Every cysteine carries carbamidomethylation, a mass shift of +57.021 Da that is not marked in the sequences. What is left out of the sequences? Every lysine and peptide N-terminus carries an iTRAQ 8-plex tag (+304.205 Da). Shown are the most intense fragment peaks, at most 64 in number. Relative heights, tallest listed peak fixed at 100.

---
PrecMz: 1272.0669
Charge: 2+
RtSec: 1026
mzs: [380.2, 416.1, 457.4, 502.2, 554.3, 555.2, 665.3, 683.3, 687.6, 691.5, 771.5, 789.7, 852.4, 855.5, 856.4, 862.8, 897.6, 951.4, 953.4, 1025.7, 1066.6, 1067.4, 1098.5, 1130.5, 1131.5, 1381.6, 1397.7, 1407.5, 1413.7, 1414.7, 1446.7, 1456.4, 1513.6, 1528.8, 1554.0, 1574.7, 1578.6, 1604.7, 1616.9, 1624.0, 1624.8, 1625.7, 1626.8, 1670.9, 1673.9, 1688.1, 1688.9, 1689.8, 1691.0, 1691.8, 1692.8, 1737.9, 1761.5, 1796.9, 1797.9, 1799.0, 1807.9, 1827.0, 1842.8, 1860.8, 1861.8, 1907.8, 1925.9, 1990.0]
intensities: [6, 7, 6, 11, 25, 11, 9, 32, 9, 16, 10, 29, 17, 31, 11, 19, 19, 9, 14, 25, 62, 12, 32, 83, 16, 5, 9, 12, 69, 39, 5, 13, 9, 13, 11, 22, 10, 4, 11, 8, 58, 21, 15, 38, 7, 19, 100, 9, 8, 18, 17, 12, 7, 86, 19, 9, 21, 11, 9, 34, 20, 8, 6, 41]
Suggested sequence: M(+15.99)REDYDSVEQDGDEPGPQR - 90%
Modified residues: oxidation on M1
Calculated mass: 2542.1185 Da
Mass error: +0.3 ppm
Matched intensity: 49%
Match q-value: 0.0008
From protein: RNA-binding protein 8A (Rbm8a, Q27W01)
Location: 50-68
Measured neutral mass: 2542.119 Da
Residues whose order the peaks leave open: M1-D4, S7-E9, Q10-D11, G12-D13, G16-R19
Ions assigned:
- y4, 457.4
- y5, 554.3
- y5 13C, 555.2
- y6-H2O, 665.3
- y6, 683.3
- b4, 852.4
- y8, 855.5
- y8 13C, 856.4
- y9-NH3, 953.4
- y10, 1098.5
- b6, 1130.5
- b6 13C, 1131.5
- y13, 1413.7
- y13 13C, 1414.7
- y14, 1528.8
- y15-H2O, 1673.9
- b11, 1688.9
- b11 13C, 1689.8
- y15, 1691.8
- y15 13C, 1692.8
- b13-H2O, 1842.8
- b13, 1860.8
- b13 13C, 1861.8
- b14, 1990.0

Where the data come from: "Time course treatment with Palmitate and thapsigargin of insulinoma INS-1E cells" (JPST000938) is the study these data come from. Derived from Rattus rattus. The sample: material: INS-1E insulinoma cells; strain: INS-1E. Peptides were produced with trypsin as the protease. The instrument was LTQ Orbitrap Velos, and the fragmentation method was CID. Expect fragment mass errors of up to 0.5 m/z.